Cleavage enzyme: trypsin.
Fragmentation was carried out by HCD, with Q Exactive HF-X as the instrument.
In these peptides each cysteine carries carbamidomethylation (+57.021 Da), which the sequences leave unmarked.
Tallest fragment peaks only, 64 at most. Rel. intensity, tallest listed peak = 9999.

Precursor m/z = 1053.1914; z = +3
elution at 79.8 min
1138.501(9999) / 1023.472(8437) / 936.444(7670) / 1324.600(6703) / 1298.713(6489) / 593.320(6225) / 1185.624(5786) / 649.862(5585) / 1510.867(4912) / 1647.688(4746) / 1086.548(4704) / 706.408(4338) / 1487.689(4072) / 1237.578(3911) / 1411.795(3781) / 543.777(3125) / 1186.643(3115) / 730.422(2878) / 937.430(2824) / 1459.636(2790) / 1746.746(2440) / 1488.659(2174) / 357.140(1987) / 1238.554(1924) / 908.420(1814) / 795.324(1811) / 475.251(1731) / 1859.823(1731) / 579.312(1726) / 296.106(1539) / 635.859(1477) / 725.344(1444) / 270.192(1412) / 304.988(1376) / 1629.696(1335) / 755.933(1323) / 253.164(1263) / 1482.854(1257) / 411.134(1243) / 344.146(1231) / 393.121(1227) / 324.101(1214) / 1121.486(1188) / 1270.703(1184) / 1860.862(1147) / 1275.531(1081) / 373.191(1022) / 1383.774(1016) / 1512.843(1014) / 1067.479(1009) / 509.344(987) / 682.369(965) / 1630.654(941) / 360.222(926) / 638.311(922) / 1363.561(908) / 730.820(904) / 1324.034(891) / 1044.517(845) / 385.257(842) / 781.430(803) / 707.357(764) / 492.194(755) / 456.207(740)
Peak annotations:
| m/z | ion |
|---|---|
| 360.22 | y3 +NVK |
| 475.25 | y4 +D |
| 638.31 | y5 +Y |
| 725.34 | y6 +S |
| 936.44 | y8 +PN |
| 1023.47 | y9 +S |
| 1138.50 | y10 +D |
| 1237.58 | y11 +V |
| 1324.60 | y12 +S |
| 1487.69 | y13 +Y |
| 1647.69 | y14 +C |
| 1746.75 | y15 +V |
| 1859.82 | y16 +L |
| 270.19 | b2 +LR |
| 730.42 | b6 |
| 1086.55 | b10 |
| 543.78 | b10 2+ |
| 1185.62 | b11 +V |
| 593.32 | b11 2+ |
| 1298.71 | b12 +I |
| 649.86 | b12 2+ |
| 1411.80 | b13 +L |
| 706.41 | b13 2+ |
| 1510.87 | b14 +V |
| 755.93 | b14 2+ |
| 1121.49 | y10-NH3 |
| 1629.70 | y14-H2O |
| 1630.65 | y14-NH3 |
| 253.16 | b2-NH3 |
| 296.11 | internal CY-CO |
| 324.10 | internal CY |
| 357.14 | internal PGSD |
| 373.19 | internal LVC |
| 393.12 | internal CYS-H2O |
| 411.13 | internal CYS |
| 456.21 | internal PGSDV |
Proposed peptide: LRPLSYPGSDVILVCYSVDSPNSYDNVK, probability 99%
Modifications: only the fixed ones; Calculated mass: 3156.5438 Da; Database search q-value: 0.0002; Observed mass: 3156.552 Da; Residues the ladder does not order: L1-R2, P3-Y6, P7-D10, P21-N22, N26-K28